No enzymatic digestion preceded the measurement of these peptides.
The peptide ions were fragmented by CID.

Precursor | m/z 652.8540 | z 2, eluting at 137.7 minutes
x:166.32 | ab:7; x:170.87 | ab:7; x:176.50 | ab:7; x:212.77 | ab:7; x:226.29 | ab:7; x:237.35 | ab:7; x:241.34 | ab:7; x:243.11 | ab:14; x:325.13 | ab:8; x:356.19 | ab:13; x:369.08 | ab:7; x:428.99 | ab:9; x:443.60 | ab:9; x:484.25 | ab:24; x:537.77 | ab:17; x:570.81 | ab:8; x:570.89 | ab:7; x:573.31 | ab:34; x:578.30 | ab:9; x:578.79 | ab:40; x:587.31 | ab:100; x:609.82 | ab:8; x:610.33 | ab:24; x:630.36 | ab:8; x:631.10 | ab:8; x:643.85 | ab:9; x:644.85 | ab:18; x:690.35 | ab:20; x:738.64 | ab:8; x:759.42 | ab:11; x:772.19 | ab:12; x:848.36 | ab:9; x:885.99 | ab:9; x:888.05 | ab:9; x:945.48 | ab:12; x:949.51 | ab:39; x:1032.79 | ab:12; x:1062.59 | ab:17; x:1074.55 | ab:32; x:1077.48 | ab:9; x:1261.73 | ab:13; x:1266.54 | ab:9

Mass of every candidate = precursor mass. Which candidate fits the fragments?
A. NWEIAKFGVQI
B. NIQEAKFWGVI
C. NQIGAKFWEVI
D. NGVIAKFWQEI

(C)
b and y ions matched to peaks: 1 for A, 5 for B, 10 for C and 1 for D.

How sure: secure
Assignments: 243.11 is b_2; 356.19 is b_3; 484.25 is b_5; 537.77 is b_9++; 578.30 is b_10-H2O++; 578.79 is b_10-NH3++; 587.31 is b_10++; 643.85 is precursor-H2O++; 759.42 is b_7; 945.48 is b_8; 949.51 is y_8; 1062.59 is y_9; 1074.55 is b_9